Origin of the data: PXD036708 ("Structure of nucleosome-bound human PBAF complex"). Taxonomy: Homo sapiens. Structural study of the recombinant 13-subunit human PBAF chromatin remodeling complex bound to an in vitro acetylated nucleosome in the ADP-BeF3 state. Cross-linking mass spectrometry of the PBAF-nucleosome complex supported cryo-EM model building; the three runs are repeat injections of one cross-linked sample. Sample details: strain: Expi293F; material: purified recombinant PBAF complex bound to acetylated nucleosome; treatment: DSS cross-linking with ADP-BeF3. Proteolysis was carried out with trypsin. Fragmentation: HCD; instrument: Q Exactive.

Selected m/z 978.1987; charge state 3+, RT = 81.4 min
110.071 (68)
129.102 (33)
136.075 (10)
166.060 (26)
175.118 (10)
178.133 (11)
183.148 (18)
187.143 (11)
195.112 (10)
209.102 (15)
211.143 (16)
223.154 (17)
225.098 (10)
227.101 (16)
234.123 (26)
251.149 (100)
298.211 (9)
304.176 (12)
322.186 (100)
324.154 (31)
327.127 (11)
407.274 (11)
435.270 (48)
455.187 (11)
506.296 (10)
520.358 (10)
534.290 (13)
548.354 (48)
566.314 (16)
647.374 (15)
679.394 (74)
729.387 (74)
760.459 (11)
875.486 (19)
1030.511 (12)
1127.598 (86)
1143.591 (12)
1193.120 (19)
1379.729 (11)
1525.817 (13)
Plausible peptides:
1) LHALLMPPEPIIIN(+0.98)HVISVDPNDQKK 80%
2) something else 20%
Annotation:
y6 729.387
y9 1030.511
y10 1143.591
y12 1379.729
y20++ 1127.598
y21++ 1193.120
b2 251.149
b3 322.186
b4 435.270
b5 548.354
b6 679.394
y1-H2O 129.102
b3-H2O 304.176
a2 223.154
a4 407.274
a5 520.358
PI-CO internal 183.148
PP internal 195.112
HA internal 209.102
PI internal 211.143
PE internal 227.101
ALL internal 298.211
PPE internal 324.154
DPN internal 327.127
PNDQ internal 455.187
PPEPI internal 534.290
PPEPII internal 647.374
imm(H) 110.071